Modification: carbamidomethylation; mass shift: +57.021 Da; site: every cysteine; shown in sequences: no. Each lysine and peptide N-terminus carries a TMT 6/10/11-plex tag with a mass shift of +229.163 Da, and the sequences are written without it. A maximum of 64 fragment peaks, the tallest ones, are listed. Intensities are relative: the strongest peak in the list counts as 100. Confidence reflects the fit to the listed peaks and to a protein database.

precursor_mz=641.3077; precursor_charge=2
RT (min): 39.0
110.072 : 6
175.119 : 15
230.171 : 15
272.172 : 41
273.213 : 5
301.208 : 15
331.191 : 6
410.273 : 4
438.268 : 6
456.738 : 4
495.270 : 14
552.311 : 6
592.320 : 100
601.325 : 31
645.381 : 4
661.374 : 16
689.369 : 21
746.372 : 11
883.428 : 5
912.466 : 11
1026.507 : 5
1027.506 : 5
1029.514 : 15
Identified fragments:
immonium H	110.072
y1	175.119
tag ion	230.171
y2	272.172
a1	273.213
b1	301.208
a2	410.273
b2	438.268
b8-H3PO4^2	456.738
y5-H3PO4	495.270
b4	552.311
p-H3PO4^2	592.320
a5	661.374
b5	689.369
y8-H3PO4	746.372
y9-H3PO4	883.428
b8-H3PO4	912.466
Top candidate: AHGGHPGS(ph)PR, 0.99
Formula: C48[13C]4H82N18[15N]O17P; Calculated monoisotopic mass: 1280.5978 Da; Matched intensity: 82%; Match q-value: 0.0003; Source protein: Proline-rich transmembrane protein 2 (Prrt2, E9PUL5); Residues: 237-246; Order not shown by the fragments: P6-S8

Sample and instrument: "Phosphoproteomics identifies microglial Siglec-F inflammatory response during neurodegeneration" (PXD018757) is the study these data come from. The biological material was derived from Mus musculus. Sample details: method: TMT labelled, phosphopeptide enrichment, LC-MS/MS. Digestion of the proteins employed trypsin. Precursor fragmentation: HCD.